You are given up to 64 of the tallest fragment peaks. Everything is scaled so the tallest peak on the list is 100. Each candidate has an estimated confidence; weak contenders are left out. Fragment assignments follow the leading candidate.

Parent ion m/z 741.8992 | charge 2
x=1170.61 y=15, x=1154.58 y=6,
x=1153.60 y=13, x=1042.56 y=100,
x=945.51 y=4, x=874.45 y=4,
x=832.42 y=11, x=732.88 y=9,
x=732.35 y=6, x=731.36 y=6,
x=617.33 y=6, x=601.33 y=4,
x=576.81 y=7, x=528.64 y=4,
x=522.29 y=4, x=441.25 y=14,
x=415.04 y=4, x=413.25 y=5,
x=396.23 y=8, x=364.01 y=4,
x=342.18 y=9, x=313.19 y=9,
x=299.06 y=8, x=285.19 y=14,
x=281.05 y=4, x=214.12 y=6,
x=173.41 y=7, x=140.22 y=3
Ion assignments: 214.12 is b3+; 285.19 is a4+; 313.19 is b4+; 342.18 is internal-GGVQ; 413.25 is a5+; 441.25 is b5+; 576.81 is y11-H2O++; 617.33 is y6+; 731.36 is y7+; 832.42 is y8+; 945.51 is y9+; 1042.56 is y10+; 1153.60 is y11-NH3+; 1170.61 is y11+
Plausible peptides:
  VGGVQPLTNALNDGK (prob. 0.99)
Mods: none
Calculated mass: 1481.7838 Da
Mass error: +0.0 ppm
Intensity explained: 74%
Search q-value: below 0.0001
From protein: D-alanyl-D-alanine carboxypeptidase (FEAC_08450, A0A0D8FWD0)
Species: Ferrimicrobium acidiphilum
Precursor neutral mass: 1481.784 Da
Specificity: one end was not made by the enzyme
Order taken from the database: V1-G3, A10-K15

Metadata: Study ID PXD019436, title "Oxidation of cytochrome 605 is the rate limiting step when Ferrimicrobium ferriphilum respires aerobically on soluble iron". Sample species: Ferrimicrobium acidiphilum DSM 19497. Conditions of this sample: strain: DSM 19497; material: cells. Digestion: trypsin. MS2 spectra: HCD, acquired on Orbitrap Fusion.